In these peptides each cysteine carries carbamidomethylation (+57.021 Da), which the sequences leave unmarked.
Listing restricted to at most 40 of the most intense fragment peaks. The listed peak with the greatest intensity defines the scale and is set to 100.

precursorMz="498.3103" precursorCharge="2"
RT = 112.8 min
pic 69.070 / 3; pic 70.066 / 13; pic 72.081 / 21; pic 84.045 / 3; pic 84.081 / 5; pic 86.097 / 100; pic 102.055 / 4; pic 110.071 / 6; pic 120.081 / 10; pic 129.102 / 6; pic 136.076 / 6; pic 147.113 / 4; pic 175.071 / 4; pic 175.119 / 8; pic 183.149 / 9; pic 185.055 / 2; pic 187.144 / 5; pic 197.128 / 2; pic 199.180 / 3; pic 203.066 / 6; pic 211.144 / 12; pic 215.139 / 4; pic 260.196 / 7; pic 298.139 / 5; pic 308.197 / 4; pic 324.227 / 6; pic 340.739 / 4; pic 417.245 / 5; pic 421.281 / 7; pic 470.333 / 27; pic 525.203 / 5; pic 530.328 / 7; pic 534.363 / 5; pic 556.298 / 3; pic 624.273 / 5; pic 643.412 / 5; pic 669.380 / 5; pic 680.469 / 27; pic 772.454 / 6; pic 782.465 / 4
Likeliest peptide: DSIPLPIIK (prob. 0.99)
PTMs: none; Elemental formula: C47H82N10O13; Monoisotopic mass: 994.6063 Da; Error: -0.2 ppm; Bonds covered: 5 of 8; Order not shown by the fragments: D1-S2, P4-L5, P6-I7
Peak identities:
86.097	immonium L/I
470.333	y(4)
680.469	y(6)
70.066	immonium P
211.144	int(IP)
183.149	int(IP-CO)
421.281	int(IPLP)
260.196	y(2)
203.066	b(2)
324.227	int(IPL)
129.102	y(1)-H2O
298.139	b(3)-H2O
84.081	immonium K-NH3
534.363	int(PLPII)
340.739	y(6)^2
147.113	y(1)
175.071	a(2)
308.197	int(PLP)
185.055	b(2)-H2O
Likely interfering peptide: SGHDQVVELLLER, charge 3, m/z 498.94; its peaks: y(1) 175.119, y(3) 417.245, b(5) 525.203, y(4) 530.328, b(6) 624.273, y(5) 643.412, y(6) 772.454

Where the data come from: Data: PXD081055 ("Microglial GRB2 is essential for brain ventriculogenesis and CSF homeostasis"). Sample organism: Mus musculus. The sample: material: whole brain; genotype: wild type (Grb2 fl/fl control). The sample was digested using trypsin. MS/MS on Q Exactive Plus, fragmentation by HCD.